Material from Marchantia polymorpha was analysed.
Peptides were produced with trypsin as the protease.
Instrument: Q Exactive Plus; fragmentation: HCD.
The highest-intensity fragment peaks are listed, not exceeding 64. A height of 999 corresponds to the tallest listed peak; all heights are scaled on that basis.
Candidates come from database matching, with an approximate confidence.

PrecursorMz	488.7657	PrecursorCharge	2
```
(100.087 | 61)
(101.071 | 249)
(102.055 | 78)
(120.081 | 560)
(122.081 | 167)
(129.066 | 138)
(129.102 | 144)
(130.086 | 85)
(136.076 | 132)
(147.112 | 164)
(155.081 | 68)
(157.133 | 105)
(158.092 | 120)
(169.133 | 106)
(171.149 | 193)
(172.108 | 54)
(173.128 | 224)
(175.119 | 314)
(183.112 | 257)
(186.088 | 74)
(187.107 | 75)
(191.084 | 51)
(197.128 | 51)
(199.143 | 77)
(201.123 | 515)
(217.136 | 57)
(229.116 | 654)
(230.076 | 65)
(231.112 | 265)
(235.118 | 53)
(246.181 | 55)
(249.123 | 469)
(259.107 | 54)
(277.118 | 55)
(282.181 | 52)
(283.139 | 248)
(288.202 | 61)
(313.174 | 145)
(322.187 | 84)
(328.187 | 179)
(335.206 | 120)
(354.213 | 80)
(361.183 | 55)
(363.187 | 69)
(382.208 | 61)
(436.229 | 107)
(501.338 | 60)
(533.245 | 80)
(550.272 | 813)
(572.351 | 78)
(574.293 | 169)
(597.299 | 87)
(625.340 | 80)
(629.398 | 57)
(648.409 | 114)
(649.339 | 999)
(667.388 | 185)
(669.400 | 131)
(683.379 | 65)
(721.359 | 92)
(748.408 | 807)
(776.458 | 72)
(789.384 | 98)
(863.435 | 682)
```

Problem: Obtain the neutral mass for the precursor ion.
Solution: 975.517 Da, obtained as 2 × (m/z − 1.00728).

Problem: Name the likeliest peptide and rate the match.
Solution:
- LDVVNNFR: very strong

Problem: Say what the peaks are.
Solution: 175.119 (y(1)), 322.187 (y(2)), 436.229 (y(3)), 550.272 (y(4)), 649.339 (y(5)), 748.408 (y(6)), 863.435 (y(7)), 229.116 (b(2)), 328.187 (b(3)), 158.092 (y(1)-17), 533.245 (y(4)-17), 201.123 (a(2)), 171.149 (internal-VV-28), 199.143 (internal-VV), 120.081 (imm F)

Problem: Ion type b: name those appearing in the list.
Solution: b2 and b3.

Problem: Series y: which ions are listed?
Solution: y1, y2, y3, y4, y5, y6 and y7.